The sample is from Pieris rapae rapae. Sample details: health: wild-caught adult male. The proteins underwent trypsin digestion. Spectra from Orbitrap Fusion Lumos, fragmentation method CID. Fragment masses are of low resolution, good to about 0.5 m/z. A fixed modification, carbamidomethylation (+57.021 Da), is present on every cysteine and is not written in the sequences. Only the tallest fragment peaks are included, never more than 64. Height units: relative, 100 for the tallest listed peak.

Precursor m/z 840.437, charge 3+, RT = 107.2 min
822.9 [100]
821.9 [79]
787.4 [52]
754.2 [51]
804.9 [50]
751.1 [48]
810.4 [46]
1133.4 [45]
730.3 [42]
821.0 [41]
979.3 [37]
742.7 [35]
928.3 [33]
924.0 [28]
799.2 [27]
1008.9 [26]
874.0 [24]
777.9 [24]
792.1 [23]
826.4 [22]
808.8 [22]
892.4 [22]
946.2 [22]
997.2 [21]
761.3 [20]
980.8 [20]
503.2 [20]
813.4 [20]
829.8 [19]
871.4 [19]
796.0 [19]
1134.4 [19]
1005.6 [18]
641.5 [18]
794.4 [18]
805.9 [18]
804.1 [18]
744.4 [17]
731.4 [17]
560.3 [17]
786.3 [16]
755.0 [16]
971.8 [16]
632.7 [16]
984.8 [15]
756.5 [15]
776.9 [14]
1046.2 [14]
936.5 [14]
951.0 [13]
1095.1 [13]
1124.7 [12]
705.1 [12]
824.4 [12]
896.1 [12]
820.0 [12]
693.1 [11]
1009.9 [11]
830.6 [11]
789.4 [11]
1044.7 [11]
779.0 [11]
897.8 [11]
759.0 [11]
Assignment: LISVIGDEDTCVGFLLGGIGEINK - good
Mods: only the fixed ones
Chemical formula: C111H183N27O37S
Calculated mass: 2518.2989 Da
Backbone bonds with an ion: 8 of 23
Protein: V-type proton ATPase subunit F (PIBRA_LOCUS12180, A0A9P0TQ06)
Peaks accounted for: 503.2 is y4 | 560.3 is y5 | 730.3 is y7 | 787.4 is y8 | 789.4 is y15^2+ | 754.2 is b14^2+ | 810.4 is b15^2+ | 924.0 is b18^2+ | 980.8 is b19^2+ | 1008.9 is b20^2+ | 731.4 is y7 iso1